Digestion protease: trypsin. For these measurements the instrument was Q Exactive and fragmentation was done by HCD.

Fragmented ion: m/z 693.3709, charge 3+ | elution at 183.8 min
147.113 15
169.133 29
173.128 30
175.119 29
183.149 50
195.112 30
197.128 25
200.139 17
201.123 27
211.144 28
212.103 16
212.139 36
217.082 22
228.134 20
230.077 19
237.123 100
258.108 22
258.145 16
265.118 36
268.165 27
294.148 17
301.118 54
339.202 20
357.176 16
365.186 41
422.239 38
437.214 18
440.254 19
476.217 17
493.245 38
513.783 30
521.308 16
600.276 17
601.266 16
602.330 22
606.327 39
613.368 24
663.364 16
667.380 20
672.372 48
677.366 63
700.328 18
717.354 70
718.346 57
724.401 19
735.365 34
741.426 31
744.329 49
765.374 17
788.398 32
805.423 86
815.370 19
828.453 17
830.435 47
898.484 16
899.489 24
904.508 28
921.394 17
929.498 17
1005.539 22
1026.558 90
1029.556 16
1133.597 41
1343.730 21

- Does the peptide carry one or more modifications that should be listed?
  Yes. Modification(s): oxidation on M19.

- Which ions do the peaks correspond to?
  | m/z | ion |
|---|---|
| 147.113 | y1+ |
| 294.148 | y2+ |
| 365.186 | y3+ |
| 493.245 | y4+ |
| 606.327 | y5+ |
| 677.366 | y6+ |
| 805.423 | y7+ |
| 1005.539 | y9+ |
| 1133.597 | y11+ |
| 1343.730 | y13+ |
| 672.372 | y13++ |
| 265.118 | b2+ |
| 735.365 | b7+ |
| 476.217 | y4-NH3+ |
| 613.368 | y6-CH4SO+ |
| 741.426 | y7-CH4SO+ |
| 788.398 | y7-NH3+ |
| 663.364 | y13-H2O++ |
| 898.484 | y18-H2O++ |
| 717.354 | b7-H2O+ |
| 718.346 | b7-NH3+ |
| 237.123 | a2+ |
| 169.133 | int(VP-CO) |
| 173.128 | int(SL-CO) |
| 183.149 | int(PI-CO) |
| 197.128 | int(VP) |
| 200.139 | int(VQ-CO) |
| 201.123 | int(SL) |
| 211.144 | int(PI) |
| 228.134 | int(VQ) |
| 258.145 | int(SLG) |
| 268.165 | int(PIG) |
| 339.202 | int(PIGA) |

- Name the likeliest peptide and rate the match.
  1. TYNSLGVPIGATVQAIQAM[Oxidation]K - 99%

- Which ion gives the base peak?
  m/z 237.123 corresponds to a2+, i.e. the first 2 residues (TY), charge 1+, minus CO.